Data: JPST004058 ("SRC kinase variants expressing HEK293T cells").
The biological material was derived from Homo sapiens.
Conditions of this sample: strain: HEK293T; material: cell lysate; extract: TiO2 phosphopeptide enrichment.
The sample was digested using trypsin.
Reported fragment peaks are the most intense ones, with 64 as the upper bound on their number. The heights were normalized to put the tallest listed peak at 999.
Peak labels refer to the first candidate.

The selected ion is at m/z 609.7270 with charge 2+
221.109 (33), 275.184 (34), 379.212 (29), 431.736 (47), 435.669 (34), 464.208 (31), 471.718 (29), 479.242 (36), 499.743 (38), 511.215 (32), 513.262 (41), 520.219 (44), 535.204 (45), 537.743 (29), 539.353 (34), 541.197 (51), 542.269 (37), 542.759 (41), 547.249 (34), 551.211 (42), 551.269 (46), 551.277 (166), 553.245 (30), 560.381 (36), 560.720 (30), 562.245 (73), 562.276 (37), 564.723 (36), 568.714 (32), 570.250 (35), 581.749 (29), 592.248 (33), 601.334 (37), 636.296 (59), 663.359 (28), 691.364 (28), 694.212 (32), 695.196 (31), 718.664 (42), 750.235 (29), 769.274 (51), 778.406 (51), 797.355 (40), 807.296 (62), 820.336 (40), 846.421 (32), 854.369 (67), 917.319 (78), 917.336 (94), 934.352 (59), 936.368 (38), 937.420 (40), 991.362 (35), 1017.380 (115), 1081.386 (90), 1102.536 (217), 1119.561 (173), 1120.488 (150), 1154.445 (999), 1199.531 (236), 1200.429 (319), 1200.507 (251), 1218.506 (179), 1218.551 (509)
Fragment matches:
m/z 541.20: y7++
m/z 769.27: b5
m/z 917.32: y6-NH3
m/z 934.35: y6
m/z 1017.38: y7-CH4SO
m/z 1081.39: y7
First choice: HM(ox)QLY(ph)C(cam)DR (probable)
Formula: C46H72N15O18PS2
Calculated monoisotopic mass: 1217.4359 Da
Precursor error: +2.9 ppm
Source protein: DNA replication licensing factor MCM5 (MCM5, P33992)
Protein positions: 244-251
Taxon: Homo sapiens
Measured neutral mass: 1217.439 Da